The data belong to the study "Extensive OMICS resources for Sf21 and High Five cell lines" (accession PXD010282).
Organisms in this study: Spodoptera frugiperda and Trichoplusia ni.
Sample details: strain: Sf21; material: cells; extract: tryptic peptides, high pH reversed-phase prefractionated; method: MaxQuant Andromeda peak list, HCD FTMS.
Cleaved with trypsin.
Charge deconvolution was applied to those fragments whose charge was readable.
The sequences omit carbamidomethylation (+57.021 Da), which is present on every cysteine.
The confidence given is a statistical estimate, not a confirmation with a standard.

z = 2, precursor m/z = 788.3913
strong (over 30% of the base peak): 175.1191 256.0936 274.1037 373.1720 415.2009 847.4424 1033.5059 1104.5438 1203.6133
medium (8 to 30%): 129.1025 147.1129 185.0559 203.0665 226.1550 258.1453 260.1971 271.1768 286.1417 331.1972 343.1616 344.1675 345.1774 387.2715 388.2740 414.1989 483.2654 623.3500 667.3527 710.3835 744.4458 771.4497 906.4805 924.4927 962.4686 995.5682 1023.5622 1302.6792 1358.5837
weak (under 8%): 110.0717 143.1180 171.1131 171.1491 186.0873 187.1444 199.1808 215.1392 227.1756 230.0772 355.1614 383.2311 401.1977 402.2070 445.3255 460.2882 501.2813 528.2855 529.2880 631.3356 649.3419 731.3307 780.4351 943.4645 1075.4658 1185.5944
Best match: DSAVVAADHSYTLAR
Conf.: 99%
Modified residues: none; Elemental formula: C67H106N20O24; Monoisotopic mass: 1574.7689 Da; Mass error: -0.5 ppm; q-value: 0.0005; Precursor neutral mass: 1574.768 Da; Residues the ladder does not order: D1-S2, T12-A14
Fragment ions:
110.0717  Imm-H
143.1180  int(AV-CO)
171.1131  int(AV)
175.1191  y1+
185.0559  b2-H2O+
187.1444  int(TL-CO)
203.0665  b2+
215.1392  int(TL)
256.0936  b3-H2O+
258.1453  int(SAV)
274.1037  b3+
345.1774  a4+
355.1614  b4-H2O+
373.1720  b4+
460.2882  y4+
623.3500  y5+
710.3835  y6+
847.4424  y7+
962.4686  y8+
1033.5059  y9+
1104.5438  y10+
1185.5944  y11-H2O+
1203.6133  y11+
1302.6792  y12+